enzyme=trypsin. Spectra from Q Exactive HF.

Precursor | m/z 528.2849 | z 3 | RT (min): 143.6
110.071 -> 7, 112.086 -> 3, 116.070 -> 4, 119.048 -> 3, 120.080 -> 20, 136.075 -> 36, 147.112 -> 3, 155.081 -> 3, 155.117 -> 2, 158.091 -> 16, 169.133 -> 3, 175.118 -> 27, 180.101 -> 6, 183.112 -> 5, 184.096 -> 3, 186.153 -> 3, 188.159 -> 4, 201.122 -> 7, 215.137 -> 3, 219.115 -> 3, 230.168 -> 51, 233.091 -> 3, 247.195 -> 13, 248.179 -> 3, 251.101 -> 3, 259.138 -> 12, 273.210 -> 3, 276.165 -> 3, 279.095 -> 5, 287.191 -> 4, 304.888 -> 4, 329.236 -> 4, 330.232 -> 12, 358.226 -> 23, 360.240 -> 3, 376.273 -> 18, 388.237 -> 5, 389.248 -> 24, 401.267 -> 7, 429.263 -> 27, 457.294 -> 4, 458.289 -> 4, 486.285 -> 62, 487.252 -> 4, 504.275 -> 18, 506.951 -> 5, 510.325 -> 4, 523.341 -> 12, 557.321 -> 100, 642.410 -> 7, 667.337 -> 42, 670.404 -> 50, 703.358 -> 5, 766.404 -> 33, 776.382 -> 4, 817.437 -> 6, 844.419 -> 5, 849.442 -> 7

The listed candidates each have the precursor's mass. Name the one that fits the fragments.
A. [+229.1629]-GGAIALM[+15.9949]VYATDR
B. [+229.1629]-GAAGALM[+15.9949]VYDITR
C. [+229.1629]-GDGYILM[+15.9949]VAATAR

[+229.1629]-GAAGALM[+15.9949]VYDITR (B). Matches among the b and y ions: 2 for A, 13 for B and 2 for C.

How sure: high, 99%
Interpreted peaks: [(557.321, "b5"), (486.285, "b4"), (230.168, "intact tag"), (670.404, "b6"), (667.337, "y5"), (136.075, "Y immonium"), (766.404, "y6"), (429.263, "b3"), (175.118, "y1"), (389.248, "y3"), (358.226, "b2"), (504.275, "y4"), (158.091, "y1-17"), (330.232, "a2"), (259.138, "y2-17"), (849.442, "y7-64"), (401.267, "a3"), (642.410, "a6"), (817.437, "b7"), (279.095, "YD internal"), (506.951, "parent-64^3"), (287.191, "b1"), (458.289, "a4"), (487.252, "y4-17"), (112.086, "R-17 immonium"), (251.101, "YD-28 internal"), (276.165, "y2"), (215.137, "IT internal")]